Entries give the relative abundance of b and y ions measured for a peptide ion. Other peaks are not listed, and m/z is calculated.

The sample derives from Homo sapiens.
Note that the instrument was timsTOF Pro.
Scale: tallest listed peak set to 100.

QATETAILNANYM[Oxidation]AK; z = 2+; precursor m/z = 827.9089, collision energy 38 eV
200.103 53 b2
301.151 70 b3
365.185 100 y3
430.193 49 b4
528.249 17 y4
531.241 50 b5
602.278 50 b6
642.292 38 y5
713.329 62 y6
715.362 37 b7
827.372 80 y7
828.446 31 b8
940.456 70 y8
942.489 44 b9
1053.540 20 y9
1124.577 23 y10
1127.569 9 b11
1225.625 48 y11
1290.632 23 b12
1354.667 9 y12
1455.715 9 y13

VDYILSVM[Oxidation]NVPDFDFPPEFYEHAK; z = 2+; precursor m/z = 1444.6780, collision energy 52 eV
378.166 72 b3
491.250 100 b4
691.366 81 b6
790.435 63 b7
1117.531 42 y9
1264.600 51 y10
1379.627 18 y11

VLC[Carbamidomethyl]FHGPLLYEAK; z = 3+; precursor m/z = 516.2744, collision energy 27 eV
218.150 33 y2
347.193 44 y3
357.673 14 b6^2
373.190 43 b3
406.200 21 b7^2
510.256 28 y4
514.282 70 y9^2
587.816 34 y10^2
623.340 38 y5
657.318 28 b5
667.832 42 y11^2
714.339 42 b6
724.374 54 y12^2
736.424 17 y6
811.392 10 b7
833.477 33 y7
890.498 100 y8
924.476 19 b8
1027.557 16 y9
1037.560 34 b9
1174.625 23 y10

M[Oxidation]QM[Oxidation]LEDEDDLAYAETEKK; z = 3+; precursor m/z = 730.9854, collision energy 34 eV
275.208 32 y2
276.101 30 b2
353.193 15 y6^2
404.250 10 y3
423.137 29 b3
434.724 26 y7^2
470.243 26 y8^2
505.298 25 y4
526.785 21 y9^2
536.221 31 b4
584.298 16 y10^2
634.341 38 y5
641.812 34 y11^2
665.263 59 b5
705.378 100 y6
706.333 27 y12^2
763.846 49 y13^2
780.290 41 b6
828.368 24 y14^2
868.441 75 y7
884.910 50 y15^2
909.333 24 b7
939.478 52 y8
958.427 19 y16^2
1022.922 21 b17^2
1024.360 3 b8
1052.562 15 y9
1139.387 36 b9
1167.589 33 y10
1323.508 12 b11

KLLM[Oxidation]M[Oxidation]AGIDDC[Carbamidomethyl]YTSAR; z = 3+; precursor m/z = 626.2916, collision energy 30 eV
325.174 100 b5^2
379.169 92 y6^2
434.236 65 y4
502.306 50 b4
597.299 30 y5
649.341 44 b5
720.378 47 b6
757.330 51 y6
777.400 21 b7
872.357 47 y7
890.484 12 b8
987.384 43 y8
1005.511 22 b9
1120.538 26 b10
1157.489 20 y10

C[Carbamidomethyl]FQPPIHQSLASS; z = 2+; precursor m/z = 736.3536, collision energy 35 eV
308.106 44 b2
436.165 100 b3
464.235 34 y5
533.218 15 b4
592.294 13 y6
630.270 49 b5
729.353 64 y7
743.354 41 b6
842.437 43 y8
880.413 15 b7
939.489 7 y9
1008.472 27 b8
1036.542 95 y10
1095.504 16 b9
1164.601 43 y11
1279.625 7 b11

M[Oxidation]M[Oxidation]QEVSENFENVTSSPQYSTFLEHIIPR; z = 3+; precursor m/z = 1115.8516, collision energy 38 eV
272.172 24 y2
385.256 11 y3
423.137 61 b3
498.340 45 y4
552.179 69 b4
635.399 40 y5
651.248 75 b5
688.372 64 y11^2
738.280 47 b6
800.928 100 y13^2
844.444 34 y14^2
867.322 52 b7
877.525 12 y7
887.960 58 y15^2
938.484 67 y16^2
981.365 39 b8
1109.561 51 y19^2
1128.434 11 b9
1304.638 68 y22^2
1348.154 51 y23^2
1371.519 61 b11
1462.209 59 y25^2
1470.588 12 b12

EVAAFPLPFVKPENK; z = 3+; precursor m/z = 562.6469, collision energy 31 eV
229.118 23 b2
261.156 61 y2
300.155 36 b3
371.193 47 b4
390.198 47 y3
431.245 31 y7^2
479.771 100 y8^2
487.251 77 y4
584.840 77 y10^2
615.346 60 y5
658.374 55 y11^2
714.414 21 y6
728.398 60 b7
729.411 42 y13^2
861.483 20 y7
958.536 60 y8
1168.672 56 y10

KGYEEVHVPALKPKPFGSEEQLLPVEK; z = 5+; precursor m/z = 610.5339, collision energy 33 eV
236.642 50 y4^2
276.155 30 y2
349.187 20 b3
375.224 11 y3
422.203 100 b7^2
471.738 20 b8^2
472.277 80 y4
478.230 33 b4
520.264 42 b9^2
555.783 21 b10^2
585.361 36 y5
607.272 38 b5
612.325 31 b11^2
676.372 40 b12^2
688.359 17 y12^2
698.445 33 y6
706.341 43 b6
826.503 18 y7
843.400 37 b7
939.517 22 b17^2
942.468 23 b8
955.546 20 y8
1112.076 33 b20^2
1223.642 12 b11
1351.737 35 b12

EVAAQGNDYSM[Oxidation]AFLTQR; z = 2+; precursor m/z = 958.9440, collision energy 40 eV
300.155 47 b3
303.178 71 y2
371.193 54 b4
404.225 41 y3
499.251 58 b5
517.309 100 y4
556.273 56 b6
664.378 60 y5
670.315 39 b7
735.415 60 y6
785.342 10 b8
948.406 71 b9
969.482 46 y8
1035.438 28 b10
1132.546 67 y9
1247.573 39 y10
1253.510 23 b12
1400.579 12 b13
1418.637 42 y12
1513.663 55 b14